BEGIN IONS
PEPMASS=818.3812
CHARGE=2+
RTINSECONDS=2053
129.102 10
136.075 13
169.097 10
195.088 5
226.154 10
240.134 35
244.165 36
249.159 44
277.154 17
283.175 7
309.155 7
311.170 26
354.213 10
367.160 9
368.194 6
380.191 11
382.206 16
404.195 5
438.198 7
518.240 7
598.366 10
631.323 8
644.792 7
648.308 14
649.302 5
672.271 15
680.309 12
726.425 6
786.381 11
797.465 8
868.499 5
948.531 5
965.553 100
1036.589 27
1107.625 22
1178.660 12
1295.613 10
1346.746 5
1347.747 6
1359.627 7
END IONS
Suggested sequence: YIADKH[+15.9949]NM[+15.9949]LGGC[+57.0215]PK, 0.35; alternatively anything else, 0.65
Observed mass: 1634.748 Da
Peak annotations:
249.159 a2
244.165 y2
277.154 b2
648.308 y12-CH4SO²⁺
136.075 immonium Y
680.309 y12²⁺
786.381 parent-CH4SO²⁺
129.102 y1-H2O
1295.613 y12-CH4SO
226.154 y2-H2O
631.323 y6
518.240 y5
644.792 y11²⁺
404.195 y3

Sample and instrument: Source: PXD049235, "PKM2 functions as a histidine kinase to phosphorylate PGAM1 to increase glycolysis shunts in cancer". Species sampled: Homo sapiens. Sample details: strain: A549; material: cells; extract: PGAM1 immunoprecipitate, in-gel digest. Proteins were cut into peptides with trypsin. Fragmentation was carried out by HCD, with Q Exactive HF as the instrument.